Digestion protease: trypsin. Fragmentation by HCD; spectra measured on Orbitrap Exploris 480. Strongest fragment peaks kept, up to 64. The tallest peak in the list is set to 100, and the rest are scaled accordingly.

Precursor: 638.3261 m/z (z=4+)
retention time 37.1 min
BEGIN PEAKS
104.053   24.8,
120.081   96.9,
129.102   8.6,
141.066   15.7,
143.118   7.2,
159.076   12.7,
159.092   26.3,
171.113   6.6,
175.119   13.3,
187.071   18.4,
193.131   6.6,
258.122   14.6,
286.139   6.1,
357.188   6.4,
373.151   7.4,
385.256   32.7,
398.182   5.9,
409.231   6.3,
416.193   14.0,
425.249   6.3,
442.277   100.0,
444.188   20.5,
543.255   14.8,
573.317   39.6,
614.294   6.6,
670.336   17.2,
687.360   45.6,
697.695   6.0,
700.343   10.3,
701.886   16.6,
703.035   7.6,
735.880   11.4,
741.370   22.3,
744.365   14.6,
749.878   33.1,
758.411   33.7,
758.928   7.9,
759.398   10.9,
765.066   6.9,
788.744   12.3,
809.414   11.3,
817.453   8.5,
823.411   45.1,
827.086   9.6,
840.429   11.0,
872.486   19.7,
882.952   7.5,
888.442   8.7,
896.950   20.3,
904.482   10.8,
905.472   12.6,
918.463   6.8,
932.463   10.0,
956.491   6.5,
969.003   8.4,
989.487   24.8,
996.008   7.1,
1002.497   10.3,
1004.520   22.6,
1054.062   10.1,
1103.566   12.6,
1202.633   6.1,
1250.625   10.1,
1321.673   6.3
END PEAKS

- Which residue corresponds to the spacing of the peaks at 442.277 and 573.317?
  Observed difference: 131.040. Matching residue: methionine (M). Residue mass: 131.040.

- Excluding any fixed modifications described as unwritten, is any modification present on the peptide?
  No, none to report.

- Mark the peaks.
  175.119 [y1 +R] | 385.256 [y3 +PL] | 193.131 [y3++] | 442.277 [y4 +G] | 573.317 [y5 +M] | 687.360 [y6 +N] | 905.472 [y8 +FA] | 840.429 [y15++] | 904.482 [y16++ +K] | 969.003 [y17++ +E] | 1004.520 [y18++ +A] | 1054.062 [y19++ +V] | 703.035 [y19+++] | 765.066 [y20+++ +W] | 788.744 [y21+++ +A] | 827.086 [y22+++ +D] | 187.071 [b2 +AD] | 444.188 [b4 +AW] | 543.255 [b5 +V] | 614.294 [b6 +A] | 700.343 [b13++] | 749.878 [b14++ +V] | 823.411 [b15++ +F] | 896.950 [b16++ +F] | 932.463 [b17++ +A] | 989.487 [b18++ +N] | 425.249 [y4-NH3] | 670.336 [y6-NH3] | 741.370 [y7-NH3] | 888.442 [y8-NH3] | 996.008 [y18-NH3++] | 1250.625 [b12-H2O] | 159.076 [a2] | 416.193 [a4] | 143.118 [internal VA-CO] | 171.113 [internal VA] | 258.122 [internal AW] | 373.151 [internal DAW] | 104.053 [Imm-M] | 120.081 [Imm-F] | 159.092 [Imm-W]

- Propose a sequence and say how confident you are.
  ADAWVAEKGSRPMVFFANMGPLR (99%)